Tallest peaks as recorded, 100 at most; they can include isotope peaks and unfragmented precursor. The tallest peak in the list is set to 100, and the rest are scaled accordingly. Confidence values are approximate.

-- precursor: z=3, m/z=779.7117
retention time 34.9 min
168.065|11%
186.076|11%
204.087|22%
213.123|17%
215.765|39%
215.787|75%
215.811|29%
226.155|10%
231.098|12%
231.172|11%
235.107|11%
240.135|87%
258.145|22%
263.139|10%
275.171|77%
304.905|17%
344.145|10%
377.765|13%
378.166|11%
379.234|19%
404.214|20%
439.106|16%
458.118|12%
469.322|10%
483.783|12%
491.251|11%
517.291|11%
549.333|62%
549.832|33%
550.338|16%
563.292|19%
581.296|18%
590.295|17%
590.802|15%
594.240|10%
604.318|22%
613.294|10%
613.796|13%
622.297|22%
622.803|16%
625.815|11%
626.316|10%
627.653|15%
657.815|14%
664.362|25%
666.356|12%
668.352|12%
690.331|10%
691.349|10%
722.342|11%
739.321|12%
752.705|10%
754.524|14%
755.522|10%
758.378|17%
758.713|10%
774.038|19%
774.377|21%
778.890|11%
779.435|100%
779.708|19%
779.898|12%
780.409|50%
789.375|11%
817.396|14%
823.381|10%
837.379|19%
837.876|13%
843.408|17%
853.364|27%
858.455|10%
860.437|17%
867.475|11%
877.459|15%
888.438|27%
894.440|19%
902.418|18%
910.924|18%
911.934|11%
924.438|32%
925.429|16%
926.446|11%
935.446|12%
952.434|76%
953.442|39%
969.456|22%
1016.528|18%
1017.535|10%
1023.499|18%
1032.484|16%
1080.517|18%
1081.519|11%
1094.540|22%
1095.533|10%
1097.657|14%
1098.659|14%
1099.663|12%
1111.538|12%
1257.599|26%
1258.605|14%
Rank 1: ASYM[+15.9949]NRNVKYAETEFLEKQ (very strong, 99%)
Precursor mass error: +1.1 ppm | Share of listed intensity explained: 40% | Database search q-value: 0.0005 | From protein: Uncharacterized protein (HERILL_LOCUS7954, A0A7R8UR38)
Fragment matches: y2-NH3 at 258.145; y2 at 275.171; int. TEF at 378.166; y3 at 404.214; int. TEFL at 491.251; y4 at 517.291; b10-H2O²⁺ at 613.294; b10-NH3²⁺ at 613.796; b10²⁺ at 622.297; b10²⁺+i at 622.803; b11²⁺ at 657.815; y5 at 664.362; b12²⁺ at 722.342; b6 at 739.321; parent-CH4SO³⁺ at 758.378; parent-CH4SO³⁺+i at 758.713; parent-NH3³⁺ at 774.038; parent-NH3³⁺+i at 774.377; parent³⁺ at 779.708; b14²⁺ at 837.379; b14²⁺+i at 837.876; b7 at 853.364; b8-CH4SO at 888.438; y7 at 894.440; b15-NH3²⁺ at 902.418; b15²⁺ at 910.924; a8 at 924.438; b8 at 952.434; b8+i at 953.442; b9-CH4SO at 1016.528; b9-CH4SO+i at 1017.535; y8 at 1023.499; b9 at 1080.517; b9+i at 1081.519; y9 at 1094.540; y9+i at 1095.533; y10 at 1257.599; y10+i at 1258.605

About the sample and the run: Taxonomy: Hermetia illucens. Recorded for this sample: material: whole larvae; time: fifth-instar larvae, 24 h after challenge; treatment: untreated control; extract: 8 M urea lysate, ultrafiltration filtrate (peptides). Protease digestion: not performed. Instrument: Q Exactive HF-X (fragmentation by HCD).